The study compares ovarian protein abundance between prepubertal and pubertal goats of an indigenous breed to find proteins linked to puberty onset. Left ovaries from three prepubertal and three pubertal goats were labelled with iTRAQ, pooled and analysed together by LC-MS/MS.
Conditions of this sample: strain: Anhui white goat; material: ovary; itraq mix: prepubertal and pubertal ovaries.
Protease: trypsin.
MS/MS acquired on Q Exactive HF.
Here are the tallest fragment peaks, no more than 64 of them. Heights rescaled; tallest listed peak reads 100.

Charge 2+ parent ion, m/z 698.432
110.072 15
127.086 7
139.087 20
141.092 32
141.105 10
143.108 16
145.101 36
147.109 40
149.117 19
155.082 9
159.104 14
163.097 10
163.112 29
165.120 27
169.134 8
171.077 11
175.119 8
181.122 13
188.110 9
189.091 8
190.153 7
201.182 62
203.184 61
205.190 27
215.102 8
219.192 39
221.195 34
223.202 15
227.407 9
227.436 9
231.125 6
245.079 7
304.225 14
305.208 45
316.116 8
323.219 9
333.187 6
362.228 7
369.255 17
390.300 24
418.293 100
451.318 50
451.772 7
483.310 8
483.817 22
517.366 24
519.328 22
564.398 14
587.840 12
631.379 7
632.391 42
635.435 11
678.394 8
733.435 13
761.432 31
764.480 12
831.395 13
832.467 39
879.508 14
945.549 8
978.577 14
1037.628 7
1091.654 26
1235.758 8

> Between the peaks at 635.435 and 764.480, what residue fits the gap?
The interval measures 129.045 and matches glutamate (E), residue mass 129.043.

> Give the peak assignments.
mz,ion
418.293,b1
451.318,y1
632.391,b3
832.467,b5
761.432,b4
517.366,b2
390.300,a1
564.398,y2
978.577,y6
879.508,y5
733.435,a4
764.480,y4
635.435,y3
316.116,DEA internal
945.549,b6

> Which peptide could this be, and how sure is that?
(itraq8)-IVDEAIK(itraq8) (0.99)

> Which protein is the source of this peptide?
Acetyl-coenzyme A synthetase (ACSS1, A0A452FKE9), residues 220 to 226; it is shared, with other genes numbering 1.

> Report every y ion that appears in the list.
y1, y2, y3, y4, y5 and y6.

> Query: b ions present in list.
b1, b2, b3, b4, b5 and b6.

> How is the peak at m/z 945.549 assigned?
The peak at m/z 945.549 belongs to b6, i.e. the first 6 residues (IVDEAI), charge 1+.